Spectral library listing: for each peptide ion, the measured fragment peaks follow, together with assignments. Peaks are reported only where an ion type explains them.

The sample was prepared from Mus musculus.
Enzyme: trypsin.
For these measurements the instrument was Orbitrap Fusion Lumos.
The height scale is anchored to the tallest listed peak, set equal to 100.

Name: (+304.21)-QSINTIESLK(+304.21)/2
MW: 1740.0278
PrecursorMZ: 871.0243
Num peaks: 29
305.216 53 whole tag
405.277 32 a1
433.275 99 b1
451.323 100 y1
492.310 13 a2
502.296 17 b2-H2O
520.307 99 b2
564.404 41 y2
605.401 32 a3
615.380 16 b3-H2O
633.393 58 b3
651.438 87 y3
747.435 84 b4
762.470 13 y4-H2O
780.481 59 y4
830.476 27 b5-H2O
848.486 78 b5
893.561 26 y5
933.570 19 a6
943.554 15 b6-H2O
961.565 50 b6
994.609 31 y6
1090.616 66 b7
1108.657 28 y7
1159.640 19 b8-H2O
1177.646 29 b8
1272.732 17 b9-H2O
1290.750 14 y9-H2O
1308.768 25 y9
Confidence: very high

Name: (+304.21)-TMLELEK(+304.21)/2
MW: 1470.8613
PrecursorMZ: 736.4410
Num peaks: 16
305.216 37 whole tag
378.269 15 a1
406.265 48 b1
451.321 85 y1
509.317 10 a2
537.305 52 b2
580.368 44 y2
622.394 15 a3
650.392 49 b3
693.449 36 y3
751.443 17 a4
779.431 100 b4
822.491 24 y4
892.522 37 b5
935.575 21 y5
1021.564 36 b6
Confidence: very high

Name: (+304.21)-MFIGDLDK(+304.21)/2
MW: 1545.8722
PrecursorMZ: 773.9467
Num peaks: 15
120.081 17 immonium F
305.215 85 whole tag
408.263 36 a1
436.258 100 b1
451.324 80 y1
555.331 32 a2
566.349 28 y2
583.326 87 b2
668.416 16 a3
679.437 41 y3
696.410 26 b3
851.487 36 y5
868.461 57 b5
964.562 13 y6
1096.561 20 b7
Confidence: very high

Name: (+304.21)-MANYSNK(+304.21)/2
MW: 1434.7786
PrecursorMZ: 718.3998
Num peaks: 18
136.076 17 immonium Y
305.215 100 whole tag
408.262 37 a1
436.257 90 b1
451.323 64 y1
507.294 42 b2
565.367 30 y2
593.344 19 a3
621.338 71 b3
652.399 52 y3
756.409 37 a4
784.401 47 b4
815.461 28 y4
843.435 11 a5
871.432 25 b5
929.509 29 y5
985.488 22 b6
1000.540 26 y6
Confidence: very high

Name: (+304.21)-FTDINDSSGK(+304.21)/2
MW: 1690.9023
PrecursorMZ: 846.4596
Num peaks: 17
305.217 39 whole tag
424.291 23 a1
451.322 24 y1
452.288 36 b1
491.320 48 y2-NH3
508.344 25 y2
595.377 13 y3
668.361 100 b3
682.413 47 y4
779.418 15 y5-H2O
781.448 21 b4
797.441 30 y5
895.492 36 b5
911.474 23 y6
1010.520 27 b6
1024.556 16 y7
1240.647 14 y9
Confidence: very high